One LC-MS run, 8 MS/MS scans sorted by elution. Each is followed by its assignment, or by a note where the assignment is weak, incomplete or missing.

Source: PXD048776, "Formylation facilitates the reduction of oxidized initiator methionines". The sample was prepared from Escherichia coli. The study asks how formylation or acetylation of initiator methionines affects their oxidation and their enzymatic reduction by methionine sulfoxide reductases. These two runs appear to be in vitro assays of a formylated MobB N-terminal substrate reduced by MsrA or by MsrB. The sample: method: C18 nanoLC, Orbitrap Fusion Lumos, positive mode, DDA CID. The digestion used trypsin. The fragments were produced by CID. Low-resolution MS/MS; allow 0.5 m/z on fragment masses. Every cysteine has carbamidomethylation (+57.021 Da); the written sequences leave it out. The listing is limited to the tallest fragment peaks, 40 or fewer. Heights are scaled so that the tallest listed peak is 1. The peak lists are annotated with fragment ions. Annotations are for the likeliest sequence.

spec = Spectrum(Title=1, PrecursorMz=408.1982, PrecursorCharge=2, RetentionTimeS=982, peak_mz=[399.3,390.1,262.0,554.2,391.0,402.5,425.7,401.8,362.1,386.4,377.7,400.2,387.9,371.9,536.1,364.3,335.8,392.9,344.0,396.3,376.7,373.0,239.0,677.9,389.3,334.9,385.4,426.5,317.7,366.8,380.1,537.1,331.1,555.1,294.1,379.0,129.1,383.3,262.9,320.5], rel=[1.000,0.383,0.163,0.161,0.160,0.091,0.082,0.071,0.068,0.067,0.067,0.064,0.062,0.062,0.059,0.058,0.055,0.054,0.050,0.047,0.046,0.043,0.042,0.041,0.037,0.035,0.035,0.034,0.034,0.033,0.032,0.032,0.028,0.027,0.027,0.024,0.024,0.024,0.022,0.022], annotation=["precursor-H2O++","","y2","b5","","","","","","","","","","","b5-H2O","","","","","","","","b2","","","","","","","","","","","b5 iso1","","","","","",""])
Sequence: HTLSDDK
Reliability: almost certain, 98%
Formula: C33H54N10O14
Calculated mass: 814.3821 Da
Mass error: -0.3 ppm
Source protein: Endolytic murein transglycosylase (mltG, P28306)
Species: Escherichia coli
Precursor neutral mass: 814.382 Da

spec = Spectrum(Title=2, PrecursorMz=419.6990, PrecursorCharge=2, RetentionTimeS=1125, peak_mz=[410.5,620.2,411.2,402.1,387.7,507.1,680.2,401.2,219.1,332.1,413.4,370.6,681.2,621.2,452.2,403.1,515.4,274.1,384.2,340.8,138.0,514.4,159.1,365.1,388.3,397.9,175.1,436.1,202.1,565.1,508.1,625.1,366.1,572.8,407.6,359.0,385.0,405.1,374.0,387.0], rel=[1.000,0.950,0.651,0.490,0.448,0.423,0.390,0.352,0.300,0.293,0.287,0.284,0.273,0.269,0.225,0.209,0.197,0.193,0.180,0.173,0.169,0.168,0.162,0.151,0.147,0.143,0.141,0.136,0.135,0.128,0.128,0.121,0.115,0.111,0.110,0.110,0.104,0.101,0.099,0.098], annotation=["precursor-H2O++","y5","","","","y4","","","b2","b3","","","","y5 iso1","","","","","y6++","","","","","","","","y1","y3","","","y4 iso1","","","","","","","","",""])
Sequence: AM[Oxidation]LANM[Oxidation]R
Reliability: almost certain, 99%
Formula: C32H59N11O11S2
Calculated mass: 837.3837 Da
Mass error: -0.3 ppm
Source protein: Nus factor SuhB (suhB, P0ADG6)
Species: Escherichia coli
Precursor neutral mass: 837.383 Da

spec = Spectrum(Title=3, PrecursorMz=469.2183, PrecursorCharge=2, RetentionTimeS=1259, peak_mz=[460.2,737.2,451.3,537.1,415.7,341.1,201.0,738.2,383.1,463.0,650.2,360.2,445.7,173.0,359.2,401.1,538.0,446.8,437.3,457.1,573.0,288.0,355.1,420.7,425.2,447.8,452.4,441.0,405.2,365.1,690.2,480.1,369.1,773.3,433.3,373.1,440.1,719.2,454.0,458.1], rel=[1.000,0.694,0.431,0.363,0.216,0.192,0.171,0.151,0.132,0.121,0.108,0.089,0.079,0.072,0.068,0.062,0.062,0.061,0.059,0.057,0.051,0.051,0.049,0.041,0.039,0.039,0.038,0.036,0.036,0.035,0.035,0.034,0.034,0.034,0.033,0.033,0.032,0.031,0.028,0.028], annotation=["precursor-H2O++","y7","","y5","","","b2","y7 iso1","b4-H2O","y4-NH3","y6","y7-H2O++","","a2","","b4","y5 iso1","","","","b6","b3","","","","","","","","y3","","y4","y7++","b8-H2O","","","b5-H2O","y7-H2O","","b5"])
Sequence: AESIGDAM[Oxidation]K
Reliability: almost certain, 99%
Formula: C37H64N10O16S
Calculated mass: 936.4222 Da
Mass error: -0.2 ppm
Source protein: PTS system N-acetylglucosamine-specific EIICBA component (nagE, P09323)
Species: Escherichia coli
Precursor neutral mass: 936.422 Da

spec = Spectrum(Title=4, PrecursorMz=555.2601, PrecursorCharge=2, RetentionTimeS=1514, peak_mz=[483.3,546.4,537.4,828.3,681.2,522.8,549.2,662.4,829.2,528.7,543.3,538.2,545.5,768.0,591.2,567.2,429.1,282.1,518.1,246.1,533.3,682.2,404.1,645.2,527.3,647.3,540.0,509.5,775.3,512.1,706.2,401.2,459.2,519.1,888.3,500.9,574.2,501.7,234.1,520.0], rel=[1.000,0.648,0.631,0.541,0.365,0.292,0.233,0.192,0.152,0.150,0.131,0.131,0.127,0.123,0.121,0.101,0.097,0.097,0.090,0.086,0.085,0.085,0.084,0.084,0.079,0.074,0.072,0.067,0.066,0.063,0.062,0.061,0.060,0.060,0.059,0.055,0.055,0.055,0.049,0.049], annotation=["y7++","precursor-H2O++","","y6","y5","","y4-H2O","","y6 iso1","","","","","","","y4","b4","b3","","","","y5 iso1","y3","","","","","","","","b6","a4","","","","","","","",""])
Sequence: GSHFNYTQR
Reliability: almost certain, 99%
Formula: C48H68N16O15
Calculated mass: 1108.5050 Da
Mass error: +0.6 ppm
Source protein: Kdo(2)-lipid A phosphoethanolamine 7''-transferase (eptB, P37661)
Species: Escherichia coli
Precursor neutral mass: 1108.506 Da

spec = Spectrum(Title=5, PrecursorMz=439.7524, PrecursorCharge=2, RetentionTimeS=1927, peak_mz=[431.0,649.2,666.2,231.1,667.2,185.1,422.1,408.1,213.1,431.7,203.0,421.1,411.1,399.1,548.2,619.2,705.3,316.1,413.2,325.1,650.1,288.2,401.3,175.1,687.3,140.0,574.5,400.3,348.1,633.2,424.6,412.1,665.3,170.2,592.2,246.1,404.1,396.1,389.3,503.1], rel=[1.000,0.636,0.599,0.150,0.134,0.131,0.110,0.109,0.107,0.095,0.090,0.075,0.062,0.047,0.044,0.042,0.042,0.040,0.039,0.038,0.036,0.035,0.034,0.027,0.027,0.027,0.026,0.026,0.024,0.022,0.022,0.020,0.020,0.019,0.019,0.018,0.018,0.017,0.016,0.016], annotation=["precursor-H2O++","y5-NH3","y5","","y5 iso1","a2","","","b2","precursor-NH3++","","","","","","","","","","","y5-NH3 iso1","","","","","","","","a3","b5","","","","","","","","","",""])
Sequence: VIYQEVK
Reliability: more likely than not, 80%
Precursor neutral mass: 877.490 Da

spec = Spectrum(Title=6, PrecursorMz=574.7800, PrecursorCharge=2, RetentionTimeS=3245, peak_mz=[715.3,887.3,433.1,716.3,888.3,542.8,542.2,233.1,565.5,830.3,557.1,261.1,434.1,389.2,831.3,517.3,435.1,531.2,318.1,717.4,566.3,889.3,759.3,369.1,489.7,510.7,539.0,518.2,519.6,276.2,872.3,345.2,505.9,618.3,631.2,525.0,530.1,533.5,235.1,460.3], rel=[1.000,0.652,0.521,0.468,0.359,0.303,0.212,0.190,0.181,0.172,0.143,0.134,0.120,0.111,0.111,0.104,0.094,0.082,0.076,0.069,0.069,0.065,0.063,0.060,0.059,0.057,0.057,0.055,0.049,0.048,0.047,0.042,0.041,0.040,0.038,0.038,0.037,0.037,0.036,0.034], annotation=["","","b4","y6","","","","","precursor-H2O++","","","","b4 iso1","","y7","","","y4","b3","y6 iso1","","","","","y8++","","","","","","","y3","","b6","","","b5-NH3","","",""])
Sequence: IGM[Oxidation]DNAWLGR
Reliability: almost certain, 98%
Formula: C49H77N15O15S
Calculated mass: 1147.5444 Da
Mass error: +0.9 ppm
Source protein: Lipopolysaccharide core biosynthesis protein WaaS (waaS, P27126)
Species: Escherichia coli
Precursor neutral mass: 1147.545 Da

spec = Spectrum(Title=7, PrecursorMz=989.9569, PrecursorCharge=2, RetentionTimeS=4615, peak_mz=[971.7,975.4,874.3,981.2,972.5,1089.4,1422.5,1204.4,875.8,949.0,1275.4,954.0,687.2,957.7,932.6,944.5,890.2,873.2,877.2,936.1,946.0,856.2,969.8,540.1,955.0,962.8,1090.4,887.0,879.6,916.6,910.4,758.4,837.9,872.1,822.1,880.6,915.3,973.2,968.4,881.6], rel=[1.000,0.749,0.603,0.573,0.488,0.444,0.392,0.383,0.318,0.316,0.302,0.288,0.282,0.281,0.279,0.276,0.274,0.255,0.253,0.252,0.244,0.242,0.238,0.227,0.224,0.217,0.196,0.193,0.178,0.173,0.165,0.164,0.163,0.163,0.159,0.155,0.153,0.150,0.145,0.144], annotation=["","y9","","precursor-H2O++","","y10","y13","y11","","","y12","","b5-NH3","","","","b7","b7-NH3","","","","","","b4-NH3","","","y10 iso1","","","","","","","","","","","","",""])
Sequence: QNQWFADNPGM[Oxidation]SELGLR
Reliability: highly likely, 90%
Formula: C85H127N25O28S
Calculated mass: 1977.9003 Da
Mass error: -0.5 ppm
Source protein: Type I restriction enzyme EcoKI endonuclease subunit (hsdR, P08956)
Species: Escherichia coli
Precursor neutral mass: 1977.899 Da

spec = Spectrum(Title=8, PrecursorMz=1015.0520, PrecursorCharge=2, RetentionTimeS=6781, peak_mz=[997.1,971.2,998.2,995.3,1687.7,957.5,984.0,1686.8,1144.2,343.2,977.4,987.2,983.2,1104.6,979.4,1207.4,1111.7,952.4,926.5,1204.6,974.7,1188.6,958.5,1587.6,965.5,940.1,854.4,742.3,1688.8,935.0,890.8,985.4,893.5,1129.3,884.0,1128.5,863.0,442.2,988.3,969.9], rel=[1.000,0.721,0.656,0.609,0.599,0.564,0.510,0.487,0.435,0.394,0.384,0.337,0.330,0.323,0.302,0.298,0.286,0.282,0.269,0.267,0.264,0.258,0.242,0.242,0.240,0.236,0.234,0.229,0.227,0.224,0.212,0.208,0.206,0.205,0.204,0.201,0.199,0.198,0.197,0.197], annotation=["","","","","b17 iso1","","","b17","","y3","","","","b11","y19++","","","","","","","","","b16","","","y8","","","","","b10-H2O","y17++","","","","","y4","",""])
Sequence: ATAAEFGIELTAIGELVPAR
Reliability: highly likely, 90%
Formula: C91H149N23O29
Calculated mass: 2028.0892 Da
Mass error: +0.1 ppm
Source protein: Selenide, water dikinase (selD, P66794)
Species: Escherichia coli
Precursor neutral mass: 2028.089 Da